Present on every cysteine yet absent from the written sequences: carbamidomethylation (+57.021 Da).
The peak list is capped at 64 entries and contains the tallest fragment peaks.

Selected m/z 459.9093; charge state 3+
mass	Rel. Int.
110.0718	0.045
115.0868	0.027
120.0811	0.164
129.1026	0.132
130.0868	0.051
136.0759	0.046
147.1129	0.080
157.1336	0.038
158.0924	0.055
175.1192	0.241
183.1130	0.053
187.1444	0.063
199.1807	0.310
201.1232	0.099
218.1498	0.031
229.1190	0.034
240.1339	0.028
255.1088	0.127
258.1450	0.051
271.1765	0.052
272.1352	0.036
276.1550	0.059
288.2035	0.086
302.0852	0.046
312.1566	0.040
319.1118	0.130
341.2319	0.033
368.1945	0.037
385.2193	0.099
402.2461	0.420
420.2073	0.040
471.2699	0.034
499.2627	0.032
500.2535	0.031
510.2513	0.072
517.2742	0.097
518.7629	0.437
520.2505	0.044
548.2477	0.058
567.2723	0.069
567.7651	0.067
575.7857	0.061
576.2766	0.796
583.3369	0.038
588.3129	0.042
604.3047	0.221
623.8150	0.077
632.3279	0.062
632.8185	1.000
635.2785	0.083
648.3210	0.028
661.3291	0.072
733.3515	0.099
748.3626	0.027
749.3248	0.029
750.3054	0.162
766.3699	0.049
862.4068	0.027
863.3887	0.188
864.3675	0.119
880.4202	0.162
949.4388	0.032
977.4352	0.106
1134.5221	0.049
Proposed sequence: IIDRFESN[Deamidated]NLR
How sure: firm
Mods: deamidation on N8
Chemical formula: C59H96N18O20
Precursor error: +0.9 ppm
Bond coverage: 10 of 10
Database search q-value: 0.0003
From protein: Nucleoside diphosphate kinase (ndk, A0AAI8MPC8)
Protein positions: 21-31
Order not shown by the fragments: none
Identified fragments: F immonium (120.08), y1-NH3 (158.09), y1 (175.12), a2 (199.18), internal ID-CO (201.12), internal ID (229.12), y2-NH3 (271.18), internal DR (272.14), y2 (288.20), y3-NH3 (385.22), y3 (402.25), y4-H2O (499.26), y8-NH3^2+ (510.25), y4 (517.27), y8^2+ (518.76), internal RFES (520.25), internal DRFE (548.25), y9-H2O^2+ (567.27), y9-NH3^2+ (567.77), y9^2+ (576.28), y5 (604.30), y10-H2O^2+ (623.82), y10^2+ (632.82), y6 (733.35), y7-H2O (862.41), y7-NH3 (863.39), y7 (880.42), y9-NH3 (1134.52)

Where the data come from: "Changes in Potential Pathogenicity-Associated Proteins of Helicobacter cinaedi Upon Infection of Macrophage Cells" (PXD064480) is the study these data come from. Sample source (organism): Helicobacter cinaedi CCUG 18818 = ATCC BAA-847. Sample conditions: strain: ATCC BAA-847. The sample was digested using trypsin. The experiment used Q Exactive HF as its mass spectrometer.